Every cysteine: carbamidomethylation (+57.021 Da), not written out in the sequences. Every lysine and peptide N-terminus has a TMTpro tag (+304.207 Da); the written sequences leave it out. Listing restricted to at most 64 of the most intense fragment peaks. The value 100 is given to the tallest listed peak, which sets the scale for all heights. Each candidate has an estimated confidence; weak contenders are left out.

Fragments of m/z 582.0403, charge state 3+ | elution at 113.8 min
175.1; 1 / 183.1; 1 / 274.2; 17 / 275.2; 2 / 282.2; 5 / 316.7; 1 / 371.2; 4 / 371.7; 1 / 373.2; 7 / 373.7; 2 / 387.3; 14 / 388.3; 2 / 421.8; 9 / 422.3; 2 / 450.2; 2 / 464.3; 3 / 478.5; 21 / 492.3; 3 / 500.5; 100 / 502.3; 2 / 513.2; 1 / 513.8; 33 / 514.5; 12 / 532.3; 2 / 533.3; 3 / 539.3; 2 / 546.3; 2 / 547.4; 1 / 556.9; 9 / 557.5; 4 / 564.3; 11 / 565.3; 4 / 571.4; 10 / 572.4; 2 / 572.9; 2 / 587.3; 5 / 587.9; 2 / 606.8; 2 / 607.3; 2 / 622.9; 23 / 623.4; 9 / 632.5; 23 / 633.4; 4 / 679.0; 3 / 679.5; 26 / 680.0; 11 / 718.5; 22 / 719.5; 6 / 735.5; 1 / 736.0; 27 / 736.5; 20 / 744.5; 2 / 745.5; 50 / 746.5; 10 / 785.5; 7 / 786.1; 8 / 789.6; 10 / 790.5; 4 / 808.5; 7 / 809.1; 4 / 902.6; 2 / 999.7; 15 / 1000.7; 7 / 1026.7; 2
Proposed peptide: EVVLPIAFALLVR (near certain)
Formula: C78[13C]7H143N17[15N]2O19 | Theoretical neutral mass: 1743.0983 Da | Error: +0.4 ppm | Cleavages seen: 11 of 12 | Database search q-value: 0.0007 | Protein match: Prephenate dehydratase (KY5_3985, A0A291QC12) | Precursor neutral mass: 1743.099 Da
Peak labels:
500.5 y4 or y9++
745.5 b4
513.8 b7++
736.0 b11++
679.5 b10++
632.5 b3
622.9 b9++
718.5 y6
478.5 b6++
274.2 y2
999.7 y9
387.3 y3
571.4 y5
789.6 y7
746.5 b4 13C
556.9 y10++
785.5 b12++
1000.7 y9 13C
719.5 y6 13C
587.3 b8++
790.5 y7 13C
633.4 b3 13C
533.3 b2
902.6 y8
388.3 y3 13C
572.4 y5 13C
1026.7 b7

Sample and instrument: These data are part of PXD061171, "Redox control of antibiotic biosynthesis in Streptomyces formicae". Biological source: Streptomyces formicae. Sample conditions: material: whole-cell biomass; medium: SFM agar; time: 5 days growth. Cleaved with trypsin. For these measurements the instrument was Orbitrap Eclipse and fragmentation was done by CID. Expect fragment mass errors of up to 0.5 m/z.